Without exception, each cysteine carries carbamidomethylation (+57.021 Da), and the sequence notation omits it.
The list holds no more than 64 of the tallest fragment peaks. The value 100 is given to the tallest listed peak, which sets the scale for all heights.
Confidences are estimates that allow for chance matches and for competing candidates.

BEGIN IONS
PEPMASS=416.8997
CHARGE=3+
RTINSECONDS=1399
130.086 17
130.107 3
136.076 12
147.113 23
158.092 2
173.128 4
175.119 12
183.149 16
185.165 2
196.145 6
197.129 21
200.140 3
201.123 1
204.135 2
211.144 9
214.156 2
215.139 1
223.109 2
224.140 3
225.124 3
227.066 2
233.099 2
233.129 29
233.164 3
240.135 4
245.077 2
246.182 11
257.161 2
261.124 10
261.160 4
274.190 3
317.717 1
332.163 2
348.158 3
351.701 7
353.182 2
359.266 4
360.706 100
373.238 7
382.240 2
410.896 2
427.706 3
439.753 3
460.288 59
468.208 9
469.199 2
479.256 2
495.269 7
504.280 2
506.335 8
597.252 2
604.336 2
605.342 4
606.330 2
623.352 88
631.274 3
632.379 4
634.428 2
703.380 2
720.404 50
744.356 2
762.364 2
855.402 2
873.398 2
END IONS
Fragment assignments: 147.11 y1 +K | 246.18 y2 +V | 359.27 y3 +I | 506.34 y4 +F | 634.43 y5 +K | 317.72 y5²⁺ | 382.24 y6²⁺ +E | 439.75 y7²⁺ +D | 504.28 y8²⁺ +E | 130.09 y1-NH3 | 373.24 y6-H2O²⁺ | 495.27 y8-H2O²⁺ | 224.14 b2-H2O | 225.12 b2-NH3 | 353.18 b3-H2O | 468.21 b4-H2O | 469.20 b4-NH3 | 597.25 b5-H2O | 873.40 b7-NH3 | 214.16 a2 | 410.90 precursor-H2O³⁺
Putative peptide: QLEDEKFIVK
Conf.: 0.99
Modified residues: none
Formula: C57H93N13O18
Precursor mass error: +0.9 ppm
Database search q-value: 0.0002
Neutral mass: 1247.677 Da
Stretches of unproven order: Q1-L2

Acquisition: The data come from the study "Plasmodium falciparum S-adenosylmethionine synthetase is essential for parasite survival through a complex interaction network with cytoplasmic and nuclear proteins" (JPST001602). Protease: trypsin. Peptides were fragmented with HCD.